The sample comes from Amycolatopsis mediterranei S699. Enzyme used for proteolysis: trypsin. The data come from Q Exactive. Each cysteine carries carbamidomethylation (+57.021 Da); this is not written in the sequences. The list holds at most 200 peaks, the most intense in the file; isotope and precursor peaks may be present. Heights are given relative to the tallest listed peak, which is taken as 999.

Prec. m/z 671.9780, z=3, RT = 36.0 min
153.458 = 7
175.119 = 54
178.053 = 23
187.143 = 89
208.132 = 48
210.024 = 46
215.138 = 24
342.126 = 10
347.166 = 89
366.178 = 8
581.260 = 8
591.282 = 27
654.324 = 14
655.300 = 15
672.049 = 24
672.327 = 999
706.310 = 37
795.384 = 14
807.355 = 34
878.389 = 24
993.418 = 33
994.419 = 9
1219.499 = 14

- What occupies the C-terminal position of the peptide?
  Arginine, symbol R.

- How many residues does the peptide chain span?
  A total of 17 residues.

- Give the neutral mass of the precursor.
  It is 2012.912 Da, since (m/z − 1.00728) × 3 gives that value.

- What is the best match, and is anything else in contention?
  TLEVHSQPEDATDEWTR
Reliability: firm, 99%

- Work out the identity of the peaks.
  a2 187.143
y1 175.119
y5 706.310
y6 807.355
y8 993.418
y4 591.282
b2 215.138
y7 878.389
y10 1219.499
b7 795.384
PED internal 342.126
y8 13C 994.419